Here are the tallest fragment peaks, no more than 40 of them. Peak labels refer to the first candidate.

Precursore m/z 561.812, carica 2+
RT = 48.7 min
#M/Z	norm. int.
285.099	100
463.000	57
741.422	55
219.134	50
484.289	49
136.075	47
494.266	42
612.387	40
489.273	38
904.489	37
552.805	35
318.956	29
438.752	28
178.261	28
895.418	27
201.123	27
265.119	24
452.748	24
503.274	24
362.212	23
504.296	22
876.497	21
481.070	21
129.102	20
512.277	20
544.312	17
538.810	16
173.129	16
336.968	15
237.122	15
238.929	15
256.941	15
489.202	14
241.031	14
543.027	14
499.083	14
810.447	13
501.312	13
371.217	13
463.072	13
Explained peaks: 219.134 y2 +TV, 504.296 y8 2+, 484.289 b4, 612.387 b5 +K, 741.422 b6 +E, 371.217 b6 2+, 904.489 b7 +Y, 452.748 b7 2+, 503.274 b8 2+ +T, 201.123 y2-H2O, 362.212 b6-H2O 2+, 494.266 b8-H2O 2+, 876.497 a7, 552.805 precursor-H2O 2+, 237.122 YT-CO internal, 265.119 YT internal, 136.075 imm. Y
Likeliest peptide: DRLVKEYTV (very high, 99%)
Mods: none; Formula: C50H83N13O16; Calculated mass: 1121.6081 Da; Bond coverage: 6 of 8; Protein's organism: Homo sapiens; Stretches of unproven order: R2-V4

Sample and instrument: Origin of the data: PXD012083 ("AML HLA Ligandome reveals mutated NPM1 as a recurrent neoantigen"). This sample is of Homo sapiens origin. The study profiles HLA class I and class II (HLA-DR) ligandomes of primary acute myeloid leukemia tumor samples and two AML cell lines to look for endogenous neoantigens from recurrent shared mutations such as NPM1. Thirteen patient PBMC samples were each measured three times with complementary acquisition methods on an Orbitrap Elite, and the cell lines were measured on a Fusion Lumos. Recorded for this sample: clinical group: acute myeloid leukemia; extract: HLA-bound peptides (immunoprecipitation). Keep in mind that nobody digested this sample with a protease before measuring it. Ions fragmented via HCD.